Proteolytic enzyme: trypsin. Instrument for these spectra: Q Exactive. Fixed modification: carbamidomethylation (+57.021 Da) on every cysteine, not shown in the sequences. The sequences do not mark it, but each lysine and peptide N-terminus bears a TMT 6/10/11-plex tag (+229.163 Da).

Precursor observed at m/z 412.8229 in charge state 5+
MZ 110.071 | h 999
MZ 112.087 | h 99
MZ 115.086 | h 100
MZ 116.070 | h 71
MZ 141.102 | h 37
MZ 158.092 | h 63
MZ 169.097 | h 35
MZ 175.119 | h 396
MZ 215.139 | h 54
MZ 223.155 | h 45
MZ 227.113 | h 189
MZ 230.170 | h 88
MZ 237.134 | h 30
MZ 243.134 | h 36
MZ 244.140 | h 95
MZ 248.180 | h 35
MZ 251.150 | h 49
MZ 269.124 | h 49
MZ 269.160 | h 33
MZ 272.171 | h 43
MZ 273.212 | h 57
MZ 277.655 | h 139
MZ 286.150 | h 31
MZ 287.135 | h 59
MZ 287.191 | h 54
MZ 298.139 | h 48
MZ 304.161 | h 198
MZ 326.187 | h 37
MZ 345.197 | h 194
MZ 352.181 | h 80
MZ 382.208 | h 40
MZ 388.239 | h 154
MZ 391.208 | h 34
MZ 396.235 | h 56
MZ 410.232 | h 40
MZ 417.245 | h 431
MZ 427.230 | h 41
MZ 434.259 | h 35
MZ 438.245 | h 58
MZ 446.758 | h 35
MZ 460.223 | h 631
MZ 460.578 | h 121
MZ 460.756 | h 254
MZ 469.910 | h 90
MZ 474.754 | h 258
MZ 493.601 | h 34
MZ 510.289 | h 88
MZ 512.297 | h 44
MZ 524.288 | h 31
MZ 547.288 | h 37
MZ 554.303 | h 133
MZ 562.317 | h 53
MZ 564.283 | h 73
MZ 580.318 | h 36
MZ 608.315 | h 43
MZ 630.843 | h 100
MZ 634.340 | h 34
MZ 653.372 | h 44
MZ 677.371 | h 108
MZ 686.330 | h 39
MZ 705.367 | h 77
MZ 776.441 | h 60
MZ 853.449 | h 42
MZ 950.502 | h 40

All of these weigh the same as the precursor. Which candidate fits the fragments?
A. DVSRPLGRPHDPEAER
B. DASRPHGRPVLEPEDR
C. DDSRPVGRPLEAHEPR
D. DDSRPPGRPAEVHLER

Answer: D (DDSRPPGRPAEVHLER).

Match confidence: very strong, 99%
Peak identities:
110.071 → imm(H)
460.223 → b2
417.245 → y3
175.119 → y1
304.161 → y2
345.197 → b1
277.655 → y4^2+
554.303 → y4
630.843 → y11^2+
112.087 → imm(R-17)
244.140 → internal SR
469.910 → b11^3+
230.170 → cleaved tag
352.181 → b4^2+
158.092 → y1-17
287.135 → y2-17
438.245 → internal SRPP
215.139 → internal LE-28
251.150 → internal HL
298.139 → internal PAE
223.155 → internal HL-28
653.372 → y5
608.315 → internal PGRPAE
853.449 → y7
427.230 → y7^2+
950.502 → y8
686.330 → b4-17
141.102 → internal PA-28
243.134 → internal LE
169.097 → internal PA
286.150 → y2-18
237.134 → internal VH